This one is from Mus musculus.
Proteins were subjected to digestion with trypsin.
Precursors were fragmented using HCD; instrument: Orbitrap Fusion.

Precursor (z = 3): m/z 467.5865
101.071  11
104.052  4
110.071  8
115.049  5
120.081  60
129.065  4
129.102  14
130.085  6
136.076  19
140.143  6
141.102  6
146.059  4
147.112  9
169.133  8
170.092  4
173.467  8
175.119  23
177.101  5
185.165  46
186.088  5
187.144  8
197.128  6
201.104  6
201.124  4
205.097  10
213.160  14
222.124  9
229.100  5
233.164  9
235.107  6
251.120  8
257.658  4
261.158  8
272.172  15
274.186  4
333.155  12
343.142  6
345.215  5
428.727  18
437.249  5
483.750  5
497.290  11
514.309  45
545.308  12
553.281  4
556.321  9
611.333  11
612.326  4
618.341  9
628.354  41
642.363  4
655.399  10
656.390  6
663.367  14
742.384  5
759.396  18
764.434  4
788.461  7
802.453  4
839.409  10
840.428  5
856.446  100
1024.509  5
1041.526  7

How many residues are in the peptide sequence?
11 residues.

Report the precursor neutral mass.
M = (m/z − 1.00728) × 3 = 1399.738 Da.

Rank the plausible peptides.
VLFGQPMNPK(+114.04)R
Estimated probability: 0.99

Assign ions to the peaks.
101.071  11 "imm(Q)"
104.052  4 "imm(M)"
110.071  8 "none"
115.049  5 "none"
120.081  60 "imm(F)"
129.065  4 "none"
129.102  14 "none"
130.085  6 "none"
136.076  19 "none"
140.143  6 "none"
141.102  6 "none"
146.059  4 "none"
147.112  9 "none"
169.133  8 "none"
170.092  4 "none"
173.467  8 "none"
175.119  23 "y1"
177.101  5 "FG-CO internal"
185.165  46 "a2"
186.088  5 "GQ internal"
187.144  8 "none"
197.128  6 "none"
201.104  6 "PM-CO internal"
201.124  4 "none"
205.097  10 "FG internal"
213.160  14 "b2"
222.124  9 "none"
229.100  5 "PM internal"
233.164  9 "LF-CO internal"
235.107  6 "none"
251.120  8 "none"
257.658  4 "y3²⁺"
261.158  8 "LF internal"
272.172  15 "none"
274.186  4 "none"
333.155  12 "FGQ internal"
343.142  6 "PMN internal"
345.215  5 "none"
428.727  18 "y6²⁺"
437.249  5 "none"
483.750  5 "none"
497.290  11 "none"
514.309  45 "y3"
545.308  12 "b5"
553.281  4 "none"
556.321  9 "none"
611.333  11 "none"
612.326  4 "none"
618.341  9 "none"
628.354  41 "y4"
642.363  4 "b6"
655.399  10 "none"
656.390  6 "none"
663.367  14 "none"
742.384  5 "none"
759.396  18 "y5"
764.434  4 "none"
788.461  7 "none"
802.453  4 "none"
839.409  10 "none"
840.428  5 "none"
856.446  100 "y6"
1024.509  5 "y8-NH3"
1041.526  7 "y8"